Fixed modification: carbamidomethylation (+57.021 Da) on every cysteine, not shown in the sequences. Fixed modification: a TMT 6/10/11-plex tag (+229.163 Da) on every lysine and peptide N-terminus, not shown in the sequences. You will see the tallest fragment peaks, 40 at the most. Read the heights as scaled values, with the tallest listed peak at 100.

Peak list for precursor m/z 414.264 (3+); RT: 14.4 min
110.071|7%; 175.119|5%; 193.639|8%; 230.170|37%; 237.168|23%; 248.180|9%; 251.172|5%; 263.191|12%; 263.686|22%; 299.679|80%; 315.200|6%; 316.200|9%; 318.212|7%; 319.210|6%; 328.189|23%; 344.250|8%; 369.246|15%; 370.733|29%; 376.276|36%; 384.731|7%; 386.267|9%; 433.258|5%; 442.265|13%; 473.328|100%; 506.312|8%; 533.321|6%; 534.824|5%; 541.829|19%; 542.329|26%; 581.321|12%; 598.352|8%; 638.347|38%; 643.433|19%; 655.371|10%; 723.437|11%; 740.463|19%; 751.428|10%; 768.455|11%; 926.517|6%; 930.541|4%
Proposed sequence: RPDGLPK
Certainty: good
Calculated mass: 1239.7705 Da | Intensity explained: 66% | Bonds covered: 5 of 6 | Protein match: Serum amyloid A-4 protein (SAA4, P35542) | Organism: Homo sapiens | Neutral mass: 1239.770 Da | Order not fixed by the main ion series: P2-D3
Peak assignments:
y(1) 376.276
y(2) 473.328
y(2)++ 237.168
y(4) 643.433
b(1) 386.267
b(1)++ 193.639
b(3) 598.352
b(3)++ 299.679
b(4) 655.371
b(4)++ 328.189
b(5) 768.455
b(5)++ 384.731
b(6)++ 433.258
b(3)-NH3 581.321
b(4)-NH3 638.347
b(5)-NH3 751.428
a(5) 740.463
cleaved tag 230.170

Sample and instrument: Organism of origin: Homo sapiens. Peptides were generated by digestion with trypsin. Acquisition: HCD on Orbitrap Exploris 480.